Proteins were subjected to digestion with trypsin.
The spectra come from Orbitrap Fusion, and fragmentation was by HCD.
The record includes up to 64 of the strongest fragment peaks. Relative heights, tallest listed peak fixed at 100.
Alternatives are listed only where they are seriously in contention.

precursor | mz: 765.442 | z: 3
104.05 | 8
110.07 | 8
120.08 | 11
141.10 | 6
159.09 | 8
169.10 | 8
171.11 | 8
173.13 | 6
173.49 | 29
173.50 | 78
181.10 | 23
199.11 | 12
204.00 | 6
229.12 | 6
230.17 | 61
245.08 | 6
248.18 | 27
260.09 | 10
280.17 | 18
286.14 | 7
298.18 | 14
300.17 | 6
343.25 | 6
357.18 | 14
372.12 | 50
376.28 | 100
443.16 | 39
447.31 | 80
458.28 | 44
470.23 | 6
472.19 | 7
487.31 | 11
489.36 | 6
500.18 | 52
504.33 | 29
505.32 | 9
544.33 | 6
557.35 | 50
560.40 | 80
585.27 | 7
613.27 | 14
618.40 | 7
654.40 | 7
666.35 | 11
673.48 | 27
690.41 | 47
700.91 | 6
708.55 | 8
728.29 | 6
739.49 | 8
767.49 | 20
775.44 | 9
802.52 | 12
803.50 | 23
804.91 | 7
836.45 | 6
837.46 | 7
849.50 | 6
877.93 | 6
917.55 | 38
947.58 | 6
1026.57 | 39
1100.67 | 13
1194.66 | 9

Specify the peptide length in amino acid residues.
Number of residues: 17.

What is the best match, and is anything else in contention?
#1 (+229.16)-LDVPISGDPAPTVIWQK(+229.16) | confident

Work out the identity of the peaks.
159.09 -> immonium W; 230.17 -> whole tag; 260.09 -> internal-SGD; 280.17 -> internal-PIS-H2O; 298.18 -> internal-PIS; 343.25 -> b1+; 376.28 -> y1+; 458.28 -> b2+; 470.23 -> internal-PISGD; 487.31 -> y2-NH3+; 504.33 -> y2+; 557.35 -> b3+; 654.40 -> b4+; 690.41 -> y3+; 739.49 -> a5+; 767.49 -> b5+; 803.50 -> y4+; 1026.57 -> b8+; 1100.67 -> y7+; 1194.66 -> b10+

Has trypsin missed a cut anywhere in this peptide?
No, none.

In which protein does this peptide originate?
Myosin-binding protein C, cardiac-type (A0A8D1JYK6), residues 852 to 868; the same sequence is also encoded elsewhere (other genes: 28).

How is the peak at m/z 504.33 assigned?
The identity of the m/z 504.33 peak is y2+: the last 2 residues (QK), charge 1+.